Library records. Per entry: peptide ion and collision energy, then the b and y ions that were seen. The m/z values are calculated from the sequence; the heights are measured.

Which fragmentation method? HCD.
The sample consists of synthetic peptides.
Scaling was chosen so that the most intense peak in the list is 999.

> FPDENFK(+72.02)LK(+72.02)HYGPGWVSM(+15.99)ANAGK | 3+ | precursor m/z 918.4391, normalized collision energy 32
* 1960.923 | 60 = b15
* 1690.801 | 158 = y15
* 1620.769 | 141 = b12
* 1490.685 | 61 = y14
* 1400.684 | 78 = b10
* 1353.626 | 453 = y13
* 1304.102 | 135 = b22(2+)
* 1303.621 | 103 = y22(2+)
* 1263.626 | 370 = b9
* 1255.094 | 295 = y21(2+)
* 1240.073 | 369 = b20(2+)
* 1197.581 | 62 = y20(2+)
* 1190.562 | 865 = y12
* 1133.541 | 799 = y11
* 1133.060 | 439 = y19(2+)
* 1076.038 | 270 = y18(2+)
* 1074.015 | 308 = b17(2+)
* 1063.510 | 256 = b8
* 1036.488 | 266 = y10
* 1002.504 | 19 = y17(2+)
* 980.965 | 139 = b15(2+)
* 979.467 | 276 = y9
* 950.425 | 114 = b7
* 902.446 | 553 = y16(2+)
* 887.925 | 460 = b14(2+)
* 859.415 | 290 = b13(2+)
* 845.904 | 625 = y15(2+)
* 810.888 | 166 = b12(2+)
* 793.387 | 829 = y8
* 782.378 | 168 = b11(2+)
* 750.309 | 722 = b6
* 745.846 | 76 = y14(2+)
* 700.846 | 468 = b10(2+)
* 694.319 | 819 = y7
* 607.287 | 211 = y6
* 603.241 | 188 = b5
* 567.274 | 347 = y11(2+)
* 490.237 | 564 = y9(2+)
* 489.198 | 999 = b4
* 460.251 | 505 = y5
* 389.214 | 747 = y4
* 360.155 | 884 = b3
* 275.171 | 520 = y3
* 245.128 | 956 = b2
* 204.134 | 677 = y2
* 195.111 | 124 = y4(2+)
* 147.113 | 844 = y1

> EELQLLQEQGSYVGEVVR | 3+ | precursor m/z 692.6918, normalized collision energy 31
* 1517.748 | 3 = b13
* 1463.749 | 3 = y13
* 1255.616 | 15 = b11
* 1222.606 | 75 = y11
* 1168.584 | 13 = b10
* 1111.563 | 3 = b9
* 1093.564 | 143 = y10
* 983.504 | 27 = b8
* 965.505 | 546 = y9
* 909.491 | 49 = y16(2+)
* 908.484 | 162 = y8
* 854.462 | 55 = b7
* 821.452 | 275 = y7
* 726.403 | 137 = b6
* 658.388 | 638 = y6
* 613.319 | 225 = b5
* 559.320 | 999 = y5
* 547.285 | 6 = y10(2+)
* 502.298 | 78 = y4
* 500.235 | 175 = b4
* 411.229 | 15 = y7(2+)
* 373.256 | 140 = y3
* 372.177 | 111 = b3
* 329.698 | 25 = y6(2+)
* 280.164 | 6 = y5(2+)
* 274.187 | 84 = y2
* 259.092 | 252 = b2
* 175.119 | 205 = y1

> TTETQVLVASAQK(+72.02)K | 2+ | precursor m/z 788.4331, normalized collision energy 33
* 1373.763 | 74 = y12
* 1244.721 | 177 = y11
* 1143.673 | 170 = y10
* 1015.615 | 510 = y9
* 916.546 | 999 = y8
* 803.462 | 680 = y7
* 773.404 | 61 = b7
* 704.394 | 843 = y6
* 660.320 | 122 = b6
* 633.357 | 515 = y5
* 561.251 | 126 = b5
* 546.325 | 233 = y4
* 475.287 | 162 = y3
* 433.193 | 120 = b4
* 347.229 | 482 = y2
* 332.145 | 173 = b3
* 203.103 | 254 = b2
* 147.113 | 143 = y1

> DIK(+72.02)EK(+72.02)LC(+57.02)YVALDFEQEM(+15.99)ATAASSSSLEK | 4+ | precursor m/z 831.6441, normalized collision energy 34
* 1584.706 | 45 = y15
* 1468.165 | 56 = b25(2+)
* 1455.663 | 119 = y14
* 1327.605 | 221 = y13
* 1294.101 | 103 = b21(2+)
* 1227.046 | 233 = y22(2+)
* 1223.064 | 245 = b19(2+)
* 1198.562 | 233 = y12
* 1051.527 | 564 = y11
* 1032.486 | 74 = y26(3+)
* 980.490 | 792 = y10
* 879.442 | 935 = y9
* 871.477 | 549 = b6
* 808.405 | 999 = y8
* 758.393 | 638 = b5
* 737.368 | 871 = y7
* 666.324 | 47 = b15(3+)
* 650.336 | 409 = y6
* 563.304 | 218 = y5
* 558.277 | 290 = b4
* 476.271 | 187 = y4
* 436.242 | 61 = b6(2+)
* 429.234 | 483 = b3
* 389.239 | 163 = y3
* 379.700 | 87 = b5(2+)
* 276.155 | 187 = y2
* 229.118 | 225 = b2
* 195.123 | 24 = y3(2+)
* 147.113 | 184 = y1

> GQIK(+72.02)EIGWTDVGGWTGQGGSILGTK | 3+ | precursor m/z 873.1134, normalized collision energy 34
* 1532.770 | 84 = y16
* 1417.743 | 41 = y15
* 1413.701 | 46 = b13
* 1318.675 | 410 = y14
* 1280.656 | 49 = y24(2+)
* 1261.654 | 202 = y13
* 1204.632 | 135 = y12
* 1200.589 | 74 = b10
* 1018.553 | 772 = y11
* 984.515 | 129 = b8
* 917.505 | 999 = y10
* 860.484 | 151 = y9
* 850.918 | 29 = b15(2+)
* 817.413 | 40 = y17(2+)
* 800.394 | 37 = b14(2+)
* 798.436 | 108 = b7
* 741.414 | 181 = b6
* 732.425 | 811 = y8
* 675.404 | 171 = y7
* 628.330 | 271 = b5
* 618.382 | 129 = y6
* 531.350 | 127 = y5
* 499.287 | 162 = b4
* 418.266 | 423 = y4
* 305.182 | 468 = y3
* 299.171 | 243 = b3
* 248.160 | 100 = y2
* 186.087 | 554 = b2
* 147.113 | 226 = y1

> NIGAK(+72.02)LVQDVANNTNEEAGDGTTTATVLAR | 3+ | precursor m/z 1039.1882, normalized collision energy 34
* 1706.819 | 24 = y17
* 1605.771 | 97 = y16
* 1491.729 | 110 = y15
* 1362.686 | 260 = y14
* 1295.695 | 31 = b12
* 1233.643 | 605 = y13
* 1181.652 | 57 = b11
* 1162.606 | 999 = y12
* 1110.615 | 99 = b10
* 1105.585 | 258 = y11
* 1011.547 | 119 = b9
* 990.558 | 669 = y10
* 933.536 | 168 = y9
* 896.520 | 49 = b8
* 832.489 | 456 = y8
* 768.461 | 192 = b7
* 731.441 | 261 = y7
* 669.393 | 226 = b6
* 630.393 | 232 = y6
* 559.356 | 220 = y5
* 556.309 | 217 = b5
* 458.309 | 136 = y4
* 359.240 | 334 = y3
* 356.193 | 133 = b4
* 285.156 | 127 = b3
* 246.156 | 206 = y2
* 228.134 | 287 = b2
* 175.119 | 186 = y1

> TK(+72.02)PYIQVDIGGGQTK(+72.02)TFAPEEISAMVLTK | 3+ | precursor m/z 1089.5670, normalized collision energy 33
* 1536.798 | 203 = y14
* 1453.728 | 153 = b26(2+)
* 1435.750 | 203 = y13
* 1288.682 | 362 = y12
* 1217.645 | 999 = y11
* 1130.609 | 161 = b9
* 1069.046 | 825 = y20(2+)
* 862.507 | 211 = y8
* 749.423 | 243 = y7
* 675.371 | 350 = b5
* 662.391 | 126 = y6
* 609.326 | 145 = y11(2+)
* 591.353 | 135 = y5
* 562.287 | 159 = b4
* 460.313 | 195 = y4
* 399.224 | 163 = b3
* 361.245 | 185 = y3
* 302.171 | 759 = b2
* 248.160 | 183 = y2
* 147.113 | 537 = y1

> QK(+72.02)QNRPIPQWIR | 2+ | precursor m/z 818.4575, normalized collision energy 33
* 1461.796 | 124 = b11
* 1348.712 | 52 = b10
* 1162.633 | 113 = b9
* 937.521 | 102 = b7
* 909.531 | 435 = y7
* 812.478 | 20 = y6
* 727.385 | 77 = b5
* 699.394 | 252 = y5
* 674.860 | 38 = b10(2+)
* 654.370 | 22 = y10(2+)
* 581.820 | 54 = b9(2+)
* 474.282 | 57 = y3
* 469.264 | 21 = b7(2+)
* 455.269 | 72 = y7(2+)
* 329.182 | 115 = b2
* 288.203 | 999 = y2
* 175.119 | 444 = y1

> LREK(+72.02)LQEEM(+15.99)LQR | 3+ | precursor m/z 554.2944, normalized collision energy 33
* 1245.614 | 16 = b9
* 1098.579 | 41 = b8
* 1062.525 | 11 = y8
* 969.536 | 100 = b7
* 949.441 | 101 = y7
* 840.494 | 245 = b6
* 821.382 | 359 = y6
* 774.396 | 12 = y11(2+)
* 712.435 | 563 = b5
* 692.340 | 262 = y5
* 599.351 | 999 = b4
* 563.297 | 232 = y4
* 549.793 | 8 = b8(2+)
* 485.272 | 37 = b7(2+)
* 420.751 | 46 = b6(2+)
* 416.262 | 642 = y3
* 399.235 | 121 = b3
* 356.721 | 96 = b5(2+)
* 303.178 | 217 = y2
* 300.179 | 245 = b4(2+)
* 282.152 | 16 = y4(2+)
* 270.192 | 56 = b2
* 208.634 | 9 = y3(2+)
* 175.119 | 248 = y1

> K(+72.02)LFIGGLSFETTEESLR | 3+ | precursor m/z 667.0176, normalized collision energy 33
* 1198.559 | 105 = y10
* 1111.527 | 181 = y9
* 964.458 | 580 = y8
* 888.519 | 73 = b8
* 835.416 | 999 = y7
* 801.487 | 85 = b7
* 734.368 | 591 = y6
* 688.403 | 312 = b6
* 633.320 | 458 = y5
* 631.381 | 51 = b5
* 574.360 | 91 = b4
* 518.297 | 30 = b9(2+)
* 504.278 | 394 = y4
* 461.276 | 415 = b3
* 444.763 | 44 = b8(2+)
* 401.247 | 18 = b7(2+)
* 375.235 | 210 = y3
* 367.688 | 21 = y6(2+)
* 314.207 | 278 = b2
* 288.203 | 88 = y2
* 175.119 | 204 = y1

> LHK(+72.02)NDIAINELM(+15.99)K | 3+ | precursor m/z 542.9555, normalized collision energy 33
* 864.457 | 411 = b7
* 834.439 | 415 = y7
* 793.420 | 363 = b6
* 763.402 | 377 = y6
* 680.336 | 999 = b5
* 650.318 | 596 = y5
* 565.309 | 159 = b4
* 536.275 | 118 = y4
* 451.266 | 212 = b3
* 432.732 | 33 = b7(2+)
* 407.232 | 195 = y3
* 397.214 | 40 = b6(2+)
* 382.205 | 33 = y6(2+)
* 340.672 | 367 = b5(2+)
* 294.148 | 311 = y2
* 283.158 | 43 = b4(2+)
* 251.150 | 207 = b2
* 147.113 | 321 = y1

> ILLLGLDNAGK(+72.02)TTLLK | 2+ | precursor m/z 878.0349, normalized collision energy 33
* 1528.895 | 107 = y14
* 1415.810 | 264 = y13
* 1302.726 | 708 = y12
* 1245.705 | 151 = y11
* 1132.621 | 347 = y10
* 1017.594 | 214 = y9
* 923.556 | 11 = b9
* 903.551 | 143 = y8
* 832.514 | 269 = y7
* 775.492 | 36 = y6
* 708.409 | 28 = y13(2+)
* 623.449 | 9 = b6
* 623.356 | 11 = y11(2+)
* 575.376 | 147 = y5
* 510.365 | 74 = b5
* 474.329 | 90 = y4
* 453.344 | 9 = b4
* 373.281 | 40 = y3
* 340.259 | 419 = b3
* 260.197 | 79 = y2
* 227.175 | 999 = b2
* 147.113 | 91 = y1

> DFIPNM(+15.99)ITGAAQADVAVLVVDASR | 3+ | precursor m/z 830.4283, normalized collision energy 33
* 929.541 | 465 = y9
* 858.504 | 407 = y8
* 759.436 | 523 = y7
* 646.352 | 352 = y6
* 547.283 | 407 = y5
* 473.239 | 238 = b4
* 333.188 | 234 = y3
* 263.103 | 572 = b2
* 175.119 | 999 = y1

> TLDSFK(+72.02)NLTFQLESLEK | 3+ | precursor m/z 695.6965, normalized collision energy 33
* 718.398 | 999 = y6
* 605.314 | 980 = y5
* 476.271 | 533 = y4
* 330.166 | 290 = b3
* 215.139 | 322 = b2
* 147.113 | 515 = y1